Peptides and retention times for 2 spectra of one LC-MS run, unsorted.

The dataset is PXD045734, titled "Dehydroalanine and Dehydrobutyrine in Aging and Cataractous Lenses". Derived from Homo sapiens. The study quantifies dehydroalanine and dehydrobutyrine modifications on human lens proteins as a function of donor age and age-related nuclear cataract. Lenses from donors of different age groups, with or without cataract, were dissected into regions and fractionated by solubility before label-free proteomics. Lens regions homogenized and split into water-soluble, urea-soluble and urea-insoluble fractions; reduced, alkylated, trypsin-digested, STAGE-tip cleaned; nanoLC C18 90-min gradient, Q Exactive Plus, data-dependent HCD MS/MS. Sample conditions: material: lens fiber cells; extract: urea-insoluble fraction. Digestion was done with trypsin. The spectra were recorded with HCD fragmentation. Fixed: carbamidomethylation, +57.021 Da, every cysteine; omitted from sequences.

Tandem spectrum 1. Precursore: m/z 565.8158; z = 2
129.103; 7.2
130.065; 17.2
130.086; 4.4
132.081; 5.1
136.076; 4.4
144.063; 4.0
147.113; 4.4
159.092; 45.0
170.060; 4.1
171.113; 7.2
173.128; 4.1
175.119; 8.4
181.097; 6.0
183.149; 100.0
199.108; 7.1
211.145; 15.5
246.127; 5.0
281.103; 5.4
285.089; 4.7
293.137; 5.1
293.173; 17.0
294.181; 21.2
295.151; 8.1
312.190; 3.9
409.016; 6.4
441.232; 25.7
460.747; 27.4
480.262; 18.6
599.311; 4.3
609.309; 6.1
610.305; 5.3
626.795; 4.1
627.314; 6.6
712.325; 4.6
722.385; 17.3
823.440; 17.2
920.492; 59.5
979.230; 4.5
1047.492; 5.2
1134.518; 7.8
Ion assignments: 147.113 y1+, 294.181 y2+, 480.262 y3+, 609.309 y4+, 722.385 y5+, 823.440 y6+, 920.492 y7+, 460.747 y7++, 211.145 b2+, 129.103 y1-H2O+, 130.086 y1-NH3+, 183.149 a2+, 171.113 internal PT-CO, 181.097 internal PT-H2O, 199.108 internal PT, 312.190 internal LPT, 441.232 internal PTIE, 627.314 internal PTIEW, 159.092 immonium W
Leading candidate: PLPTIEWFK (99%)
RT: 47.3 min

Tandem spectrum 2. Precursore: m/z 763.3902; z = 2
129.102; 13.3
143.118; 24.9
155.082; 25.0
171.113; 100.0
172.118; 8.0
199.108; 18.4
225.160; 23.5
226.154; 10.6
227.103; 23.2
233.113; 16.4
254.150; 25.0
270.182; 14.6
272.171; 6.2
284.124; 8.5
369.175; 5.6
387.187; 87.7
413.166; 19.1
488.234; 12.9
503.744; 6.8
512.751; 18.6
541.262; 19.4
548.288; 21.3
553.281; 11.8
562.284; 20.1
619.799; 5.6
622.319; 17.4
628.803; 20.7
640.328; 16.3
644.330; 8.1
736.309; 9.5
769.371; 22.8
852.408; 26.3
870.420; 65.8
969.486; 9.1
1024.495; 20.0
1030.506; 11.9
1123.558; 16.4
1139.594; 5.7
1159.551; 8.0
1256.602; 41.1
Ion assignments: 233.113 y2+, 387.187 y4+, 488.234 y5+, 1030.506 y10+, 1159.551 y11+, 1256.602 y12+, 628.803 y12++, 171.113 b2+, 270.182 b3+, 1139.594 b11+, 369.175 y4-H2O+, 619.799 y12-H2O++, 143.118 a2+, 155.082 internal PG, 199.108 internal TP, 227.103 internal PE, 254.150 internal PGV, 284.124 internal PEG, 413.166 internal PEGE, 541.262 internal PEGEK, 640.328 internal PEGEKV, 172.118 b2+ isotope
Leading candidate: VAVPEGEKVETPGVD (99%)
RT: 29.1 min